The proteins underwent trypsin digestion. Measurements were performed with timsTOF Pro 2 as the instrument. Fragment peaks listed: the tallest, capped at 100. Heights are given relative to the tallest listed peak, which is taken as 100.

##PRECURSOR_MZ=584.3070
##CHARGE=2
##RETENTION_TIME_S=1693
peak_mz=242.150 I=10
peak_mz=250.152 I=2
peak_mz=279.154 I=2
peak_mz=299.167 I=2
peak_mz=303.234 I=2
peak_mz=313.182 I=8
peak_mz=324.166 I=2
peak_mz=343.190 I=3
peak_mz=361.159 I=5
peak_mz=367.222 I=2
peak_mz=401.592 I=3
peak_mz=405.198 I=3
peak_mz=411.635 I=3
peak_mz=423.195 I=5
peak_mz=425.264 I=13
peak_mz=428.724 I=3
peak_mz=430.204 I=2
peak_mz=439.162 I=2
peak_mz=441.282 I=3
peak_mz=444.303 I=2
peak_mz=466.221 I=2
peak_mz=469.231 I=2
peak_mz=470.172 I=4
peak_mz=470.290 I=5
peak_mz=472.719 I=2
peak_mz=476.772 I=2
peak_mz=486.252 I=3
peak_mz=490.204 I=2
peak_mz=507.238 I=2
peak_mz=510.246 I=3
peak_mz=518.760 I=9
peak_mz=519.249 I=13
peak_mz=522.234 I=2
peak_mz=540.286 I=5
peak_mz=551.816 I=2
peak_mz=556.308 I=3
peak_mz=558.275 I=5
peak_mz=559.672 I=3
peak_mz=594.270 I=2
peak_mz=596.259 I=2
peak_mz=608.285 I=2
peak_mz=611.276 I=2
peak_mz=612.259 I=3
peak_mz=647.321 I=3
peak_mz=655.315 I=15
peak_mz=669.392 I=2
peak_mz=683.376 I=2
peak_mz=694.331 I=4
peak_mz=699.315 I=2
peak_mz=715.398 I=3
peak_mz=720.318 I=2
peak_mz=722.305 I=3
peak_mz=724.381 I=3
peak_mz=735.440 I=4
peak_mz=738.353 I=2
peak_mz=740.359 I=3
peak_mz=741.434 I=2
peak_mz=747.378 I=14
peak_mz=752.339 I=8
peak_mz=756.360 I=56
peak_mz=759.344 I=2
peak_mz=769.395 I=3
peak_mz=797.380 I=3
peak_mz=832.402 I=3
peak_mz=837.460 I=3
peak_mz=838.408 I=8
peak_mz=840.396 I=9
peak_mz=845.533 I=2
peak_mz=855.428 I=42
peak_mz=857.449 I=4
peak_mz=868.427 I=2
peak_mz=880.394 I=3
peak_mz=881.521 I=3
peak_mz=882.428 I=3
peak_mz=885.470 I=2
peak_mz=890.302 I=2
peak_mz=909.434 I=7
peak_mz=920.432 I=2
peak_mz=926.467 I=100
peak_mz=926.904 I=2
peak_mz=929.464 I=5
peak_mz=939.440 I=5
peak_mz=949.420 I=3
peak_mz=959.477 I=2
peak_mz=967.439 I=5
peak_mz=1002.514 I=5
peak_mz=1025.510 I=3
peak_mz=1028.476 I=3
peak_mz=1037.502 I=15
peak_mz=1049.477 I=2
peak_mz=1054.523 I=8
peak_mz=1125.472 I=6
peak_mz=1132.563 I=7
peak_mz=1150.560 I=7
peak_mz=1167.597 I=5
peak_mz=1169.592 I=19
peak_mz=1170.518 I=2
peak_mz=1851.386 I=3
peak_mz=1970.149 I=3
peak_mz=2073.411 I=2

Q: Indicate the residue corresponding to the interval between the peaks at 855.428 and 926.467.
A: The difference is 71.039, which corresponds to alanine (A), residue mass 71.037.

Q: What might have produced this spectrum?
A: LQAVTDDHIR
Confidence: 0.99

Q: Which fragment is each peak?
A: [(926.467, "y8"), (756.360, "y6"), (855.428, "y7"), (655.315, "y5"), (1037.502, "y9-NH3"), (425.264, "y3"), (519.249, "y9-NH3^2"), (242.150, "b2"), (518.760, "y9-H2O^2"), (838.408, "y7-NH3"), (1054.523, "y9"), (313.182, "b3"), (909.434, "y8-NH3"), (540.286, "y4"), (738.353, "y6-H2O")]

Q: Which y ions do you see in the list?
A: y3, y4, y5, y6, y7, y8 and y9.

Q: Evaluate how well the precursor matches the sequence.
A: The theoretical value, m/z 584.3095, yields a relative error of -4.2 ppm.

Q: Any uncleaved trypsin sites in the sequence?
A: No missed sites.